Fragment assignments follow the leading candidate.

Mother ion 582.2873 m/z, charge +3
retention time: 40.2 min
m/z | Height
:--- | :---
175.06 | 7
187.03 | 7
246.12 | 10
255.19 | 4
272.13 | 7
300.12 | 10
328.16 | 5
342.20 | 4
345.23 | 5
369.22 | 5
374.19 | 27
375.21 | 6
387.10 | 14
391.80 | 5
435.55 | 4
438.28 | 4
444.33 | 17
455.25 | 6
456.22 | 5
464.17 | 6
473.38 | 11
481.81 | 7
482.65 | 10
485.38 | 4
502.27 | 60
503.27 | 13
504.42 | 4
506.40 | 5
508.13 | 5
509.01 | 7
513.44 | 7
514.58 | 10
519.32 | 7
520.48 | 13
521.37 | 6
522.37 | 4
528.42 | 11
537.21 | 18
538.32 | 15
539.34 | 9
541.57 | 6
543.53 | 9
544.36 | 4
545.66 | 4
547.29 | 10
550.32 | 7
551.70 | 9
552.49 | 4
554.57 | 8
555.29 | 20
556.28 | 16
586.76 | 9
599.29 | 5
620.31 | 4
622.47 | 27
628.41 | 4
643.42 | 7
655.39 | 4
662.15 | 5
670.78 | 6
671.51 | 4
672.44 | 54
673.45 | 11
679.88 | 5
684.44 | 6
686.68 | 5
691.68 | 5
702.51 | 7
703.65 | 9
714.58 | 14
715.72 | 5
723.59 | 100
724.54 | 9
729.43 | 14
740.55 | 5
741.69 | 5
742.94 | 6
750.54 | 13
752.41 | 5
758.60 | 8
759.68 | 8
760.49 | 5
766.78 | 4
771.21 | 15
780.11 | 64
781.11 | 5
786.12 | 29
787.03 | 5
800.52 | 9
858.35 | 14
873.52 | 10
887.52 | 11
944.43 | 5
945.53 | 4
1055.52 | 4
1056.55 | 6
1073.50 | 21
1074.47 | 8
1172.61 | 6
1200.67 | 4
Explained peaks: y1 175.06, b2 187.03, y2 246.12, b3 300.12, b4-H2O 369.22, y3 374.19, y3 iso1 375.21, b4 387.10, y8 2+ 444.33, b9 2+ 473.38, y4 or b5 502.27, b10-H2O 2+ 528.42, b10 2+ 537.21, y5-H2O 555.29, b11 2+ 586.76, y11 2+ or b12 2+ 622.47, y6-NH3 655.39, y6 672.44, y6 iso1 673.45, y12 2+ 679.88, y13-H2O 2+ 714.58, y13 2+ 723.59, b7 729.43, b14 2+ 750.54, y14 2+ 780.11, b15 2+ 786.12, y7 800.52, b8 858.35, y8 887.52, b10-H2O 1055.52, b10 1073.50, b10 iso1 1074.47, b11 1172.61
Ranked matches:
1. DALSS[Formyl]VQESQVAQQAR: 70%

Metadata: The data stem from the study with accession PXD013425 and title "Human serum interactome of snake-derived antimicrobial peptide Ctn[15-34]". The sample material stems from Homo sapiens. The sample: material: serum; extract: affinity purification. Proteolysis: trypsin. Tandem mass spectra were obtained on LTQ Orbitrap Velos by means of CID fragmentation. Expect fragment mass errors of up to 0.5 m/z.